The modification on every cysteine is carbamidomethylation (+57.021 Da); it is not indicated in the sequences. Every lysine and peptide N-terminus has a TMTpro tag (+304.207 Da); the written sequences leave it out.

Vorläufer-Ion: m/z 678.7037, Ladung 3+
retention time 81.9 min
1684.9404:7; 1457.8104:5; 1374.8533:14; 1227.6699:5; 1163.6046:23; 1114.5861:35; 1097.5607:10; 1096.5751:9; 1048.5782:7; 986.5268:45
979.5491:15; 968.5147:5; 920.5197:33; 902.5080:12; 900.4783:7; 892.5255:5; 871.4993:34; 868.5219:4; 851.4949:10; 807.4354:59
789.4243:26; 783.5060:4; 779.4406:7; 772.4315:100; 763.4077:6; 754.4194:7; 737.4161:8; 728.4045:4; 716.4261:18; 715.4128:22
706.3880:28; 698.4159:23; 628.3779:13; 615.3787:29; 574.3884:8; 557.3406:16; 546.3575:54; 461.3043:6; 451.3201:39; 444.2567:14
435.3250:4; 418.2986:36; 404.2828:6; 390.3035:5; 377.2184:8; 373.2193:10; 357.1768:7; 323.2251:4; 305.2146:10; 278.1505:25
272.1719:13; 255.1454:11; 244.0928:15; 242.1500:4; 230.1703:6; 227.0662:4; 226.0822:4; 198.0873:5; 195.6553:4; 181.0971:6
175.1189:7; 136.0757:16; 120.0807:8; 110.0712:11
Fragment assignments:
y1 +R 175.1189
y2 +P 272.1719
y3 +T 373.2193
y4 +A 444.2567
y5 +L 557.3406
y6 +A 628.3779
y7 +S 715.4128
y8 +G 772.4315
y9 +V 871.4993
y10 +D 986.5268
y11 +Q 1114.5861
y12 +L 1227.6699
b1 +I 418.2986
b2 +Q 546.3575
b3 +C 706.3880
b4 +T 807.4354
b5 +L 920.5197
b6 +Q 1048.5782
b7 +D 1163.6046
y2-NH3 255.1454
y8-H2O 754.4194
y10-H2O 968.5147
y11-H2O 1096.5751
y11-NH3 1097.5607
b4-H2O 789.4243
b5-H2O 902.5080
a1 390.3035
a4 779.4406
a5 892.5255
internal LQ 242.1500
internal QD 244.0928
internal LQD 357.1768
intact tag 305.2146
Best hit: IQCTLQDVGSALATPR [near certain, 99%]
PTMs: only the fixed ones
Formula: C80[13C]7H149N23[15N]2O28S
Calculated mass: 2033.0900 Da
Error: -0.4 ppm
Explained intensity: 68%
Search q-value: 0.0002
Organism: Rattus norvegicus
Residues whose order the peaks leave open: none

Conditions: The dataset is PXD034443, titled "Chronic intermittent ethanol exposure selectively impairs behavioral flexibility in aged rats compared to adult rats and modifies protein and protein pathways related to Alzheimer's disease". Sample species: Rattus norvegicus. Experimental condition: material: hippocampus; time: aged (70 weeks old at start); tmt mix: ethanol gavage and water gavage rats; fraction: 9. Peptides were produced with trypsin as the protease. What were the spectra measured on? Q Exactive HF.